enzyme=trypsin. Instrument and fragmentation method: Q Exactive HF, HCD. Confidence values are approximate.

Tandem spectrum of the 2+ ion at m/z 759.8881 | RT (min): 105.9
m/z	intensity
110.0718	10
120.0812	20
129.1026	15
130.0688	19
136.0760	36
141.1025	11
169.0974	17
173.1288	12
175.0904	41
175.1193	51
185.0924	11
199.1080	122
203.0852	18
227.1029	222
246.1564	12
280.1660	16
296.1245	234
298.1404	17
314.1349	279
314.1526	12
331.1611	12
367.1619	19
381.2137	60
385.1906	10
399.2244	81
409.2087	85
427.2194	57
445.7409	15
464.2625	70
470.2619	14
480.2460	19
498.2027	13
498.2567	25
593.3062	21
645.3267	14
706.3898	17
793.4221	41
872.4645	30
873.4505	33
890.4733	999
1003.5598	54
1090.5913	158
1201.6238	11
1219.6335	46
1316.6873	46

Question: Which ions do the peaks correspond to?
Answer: 175.1193 y1+; 246.1564 y2+; 464.2625 y4+; 593.3062 y5+; 706.3898 y6+; 793.4221 y7+; 890.4733 y8+; 445.7409 y8++; 1003.5598 y9+; 1090.5913 y10+; 1219.6335 y11+; 1316.6873 y12+; 203.0852 b2+; 872.4645 y8-H2O+; 873.4505 y8-NH3+; 1201.6238 y11-H2O+; 498.2027 b5-H2O+; 175.0904 a2+; 141.1025 int. AP-CO; 169.0974 int. AP; 185.0924 int. PS; 199.1080 int. PE-CO; 227.1029 int. PE; 296.1245 int. PES-H2O; 298.1404 int. APE; 314.1349 int. PES; 427.2194 int. PESI; 498.2567 int. PSLEA; 645.3267 int. PSLEAF; 120.0812 imm F

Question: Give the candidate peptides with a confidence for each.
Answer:
  MAPESIPSLEAFAR | 99%

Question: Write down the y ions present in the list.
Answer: y1, y2, y4, y5, y6, y7, y8, y9, y10, y11 and y12.

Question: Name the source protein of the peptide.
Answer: Surfactant protein C (Sftpc, P21841), residues 126 to 139.